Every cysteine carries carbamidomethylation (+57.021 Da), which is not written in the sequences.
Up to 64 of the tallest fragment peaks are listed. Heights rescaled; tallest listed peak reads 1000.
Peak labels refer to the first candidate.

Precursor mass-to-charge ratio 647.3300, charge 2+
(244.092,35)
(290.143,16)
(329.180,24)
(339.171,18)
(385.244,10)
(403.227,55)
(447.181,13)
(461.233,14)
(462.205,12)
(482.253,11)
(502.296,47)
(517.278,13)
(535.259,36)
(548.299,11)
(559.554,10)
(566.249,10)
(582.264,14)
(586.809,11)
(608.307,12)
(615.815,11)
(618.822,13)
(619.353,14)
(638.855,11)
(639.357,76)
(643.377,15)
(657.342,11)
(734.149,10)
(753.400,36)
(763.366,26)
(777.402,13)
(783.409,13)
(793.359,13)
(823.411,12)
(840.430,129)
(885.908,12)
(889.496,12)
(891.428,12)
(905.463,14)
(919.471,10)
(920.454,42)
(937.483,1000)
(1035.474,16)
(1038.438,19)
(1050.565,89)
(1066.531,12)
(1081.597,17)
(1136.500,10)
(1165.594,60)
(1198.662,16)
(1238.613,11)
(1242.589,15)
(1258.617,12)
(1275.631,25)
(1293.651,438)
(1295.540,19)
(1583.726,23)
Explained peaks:
- y2 +DR, 290.143
- y3 +I, 403.227
- y4 +V, 502.296
- y5 +H, 639.357
- y6 +N, 753.400
- y7 +S, 840.430
- y8 +P, 937.483
- y9 +L, 1050.565
- y10 +D, 1165.594
- y11²⁺ +A, 618.822
- b3 +GAD, 244.092
- b9, 891.428
- y7-NH3, 823.411
- y8-H2O, 919.471
- y8-NH3, 920.454
- y9-NH3²⁺, 517.278
- precursor, 1293.651
- PSNHV internal, 535.259
Possible sequences:
  GADLPSNHVIDR [confident, 99%]
PTMs: none; Molecular formula: C54H88N18O19; Mass error: -1.4 ppm; Matched intensity: 80%; Species: Mus musculus; Termini: one end was not made by the enzyme; Residues the ladder does not order: D11-R12

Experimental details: Species sampled: Mus musculus. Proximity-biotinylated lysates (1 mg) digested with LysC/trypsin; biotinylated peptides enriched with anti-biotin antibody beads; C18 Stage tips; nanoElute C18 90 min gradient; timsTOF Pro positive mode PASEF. The sample: treatment: proximity-dependent biotinylation of Lima1 interactors; extract: anti-biotin antibody enrichment of biotinylated peptides. Protease used: trypsin. Spectra from timsTOF Pro. Charge deconvolution was applied to those fragments whose charge was readable.